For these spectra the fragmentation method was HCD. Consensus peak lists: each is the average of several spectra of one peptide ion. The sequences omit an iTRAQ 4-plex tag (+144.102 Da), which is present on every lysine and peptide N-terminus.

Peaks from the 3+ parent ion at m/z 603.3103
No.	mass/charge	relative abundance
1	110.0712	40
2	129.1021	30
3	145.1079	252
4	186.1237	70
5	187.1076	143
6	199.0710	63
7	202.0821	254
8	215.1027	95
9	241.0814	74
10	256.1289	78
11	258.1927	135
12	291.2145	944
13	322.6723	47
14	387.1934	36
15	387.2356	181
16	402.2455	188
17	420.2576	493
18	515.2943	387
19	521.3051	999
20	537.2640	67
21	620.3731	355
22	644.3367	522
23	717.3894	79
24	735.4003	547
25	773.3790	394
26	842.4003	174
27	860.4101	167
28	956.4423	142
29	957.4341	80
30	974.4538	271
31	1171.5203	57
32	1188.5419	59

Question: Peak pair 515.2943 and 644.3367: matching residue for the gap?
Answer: Difference 129.0424, in line with glutamate (E) (residue mass 129.0426).

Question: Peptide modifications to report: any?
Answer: No, none to report.

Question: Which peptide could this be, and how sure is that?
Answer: IEQEESNVDVTEK, 0.99

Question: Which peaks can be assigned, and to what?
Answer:
y3 521.3051
y1 291.2145
y5 735.4003
b4 644.3367
y2 420.2576
b5 773.3790
b3 515.2943
y4 620.3731
b7 974.4538
internal SN 202.0821
intact tag 145.1079
y2-H2O 402.2455
b2 387.2356
b6-H2O 842.4003
b6 860.4101
internal VD-CO 187.1076
b7-H2O 956.4423
b1 258.1927
internal VD 215.1027
b7-NH3 957.4341
y5-H2O 717.3894
b9 1188.5419
b9-NH3 1171.5203

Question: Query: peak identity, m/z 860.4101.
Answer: The peak at m/z 860.4101 is b6: the first 6 residues (IEQEES), charge 1+.

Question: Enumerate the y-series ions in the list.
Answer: y1, y2, y3, y4 and y5.

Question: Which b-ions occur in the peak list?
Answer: b1, b2, b3, b4, b5, b6, b7 and b9.